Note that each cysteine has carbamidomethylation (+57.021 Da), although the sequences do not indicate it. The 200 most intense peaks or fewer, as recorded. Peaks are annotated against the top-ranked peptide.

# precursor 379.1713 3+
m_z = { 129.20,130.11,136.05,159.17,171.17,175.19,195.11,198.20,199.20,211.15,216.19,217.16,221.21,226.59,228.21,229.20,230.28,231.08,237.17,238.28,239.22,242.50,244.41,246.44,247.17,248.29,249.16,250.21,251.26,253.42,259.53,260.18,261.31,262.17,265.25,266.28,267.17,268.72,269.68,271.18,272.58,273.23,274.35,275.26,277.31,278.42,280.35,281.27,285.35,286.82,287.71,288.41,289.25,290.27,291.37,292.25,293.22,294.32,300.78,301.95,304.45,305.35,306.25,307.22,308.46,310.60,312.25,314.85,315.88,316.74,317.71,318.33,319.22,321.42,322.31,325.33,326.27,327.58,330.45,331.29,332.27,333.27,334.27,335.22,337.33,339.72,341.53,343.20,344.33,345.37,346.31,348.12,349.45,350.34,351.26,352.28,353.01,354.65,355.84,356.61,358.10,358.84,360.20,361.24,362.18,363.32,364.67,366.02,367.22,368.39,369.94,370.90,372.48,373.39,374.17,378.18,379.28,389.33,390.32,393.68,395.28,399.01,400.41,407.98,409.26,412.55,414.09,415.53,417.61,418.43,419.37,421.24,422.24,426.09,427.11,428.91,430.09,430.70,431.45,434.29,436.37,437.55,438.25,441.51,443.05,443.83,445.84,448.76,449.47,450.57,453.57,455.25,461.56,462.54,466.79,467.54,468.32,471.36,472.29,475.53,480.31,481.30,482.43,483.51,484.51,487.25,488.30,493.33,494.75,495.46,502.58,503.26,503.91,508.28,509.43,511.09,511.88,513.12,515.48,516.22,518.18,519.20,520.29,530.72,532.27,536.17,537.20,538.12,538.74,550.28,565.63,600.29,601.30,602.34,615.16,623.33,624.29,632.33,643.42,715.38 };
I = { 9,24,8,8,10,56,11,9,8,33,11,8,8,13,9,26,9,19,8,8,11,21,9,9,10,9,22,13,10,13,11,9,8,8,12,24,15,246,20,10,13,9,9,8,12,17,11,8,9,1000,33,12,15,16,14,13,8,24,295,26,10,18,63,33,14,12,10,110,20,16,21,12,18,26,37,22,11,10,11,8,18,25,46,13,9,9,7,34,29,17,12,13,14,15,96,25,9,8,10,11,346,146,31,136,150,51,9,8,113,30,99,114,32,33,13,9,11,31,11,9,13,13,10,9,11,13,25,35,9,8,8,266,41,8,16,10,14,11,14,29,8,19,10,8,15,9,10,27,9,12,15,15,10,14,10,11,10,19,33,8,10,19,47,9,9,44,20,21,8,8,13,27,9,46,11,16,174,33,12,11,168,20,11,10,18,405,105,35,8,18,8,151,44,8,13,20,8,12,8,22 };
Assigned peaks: 175.19 y1+, 306.25 y2+, 421.24 y3+, 536.17 y4+, 268.72 y4++, 487.25 b3+, 600.29 b4+, 300.78 b4++, 715.38 b5+, 358.10 b5++, 518.18 y4-H2O+, 422.24 y3+ 13C, 519.20 y4-H2O+ 13C, 537.20 y4+ 13C, 601.30 b4+ 13C
Candidate: HYWLDDMR (0.99)
Calculated monoisotopic mass: 1134.4917 Da | Intensity explained: 32% | Bond coverage: 5 of 7

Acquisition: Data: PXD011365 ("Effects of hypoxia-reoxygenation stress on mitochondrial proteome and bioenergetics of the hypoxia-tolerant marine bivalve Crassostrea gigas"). Sample species: Magallana gigas. Experimental condition: material: gill mitochondria; extract: phosphoprotein-enriched mitochondrial proteins. The digestion used trypsin. Expect fragment mass errors of up to 0.5 m/z.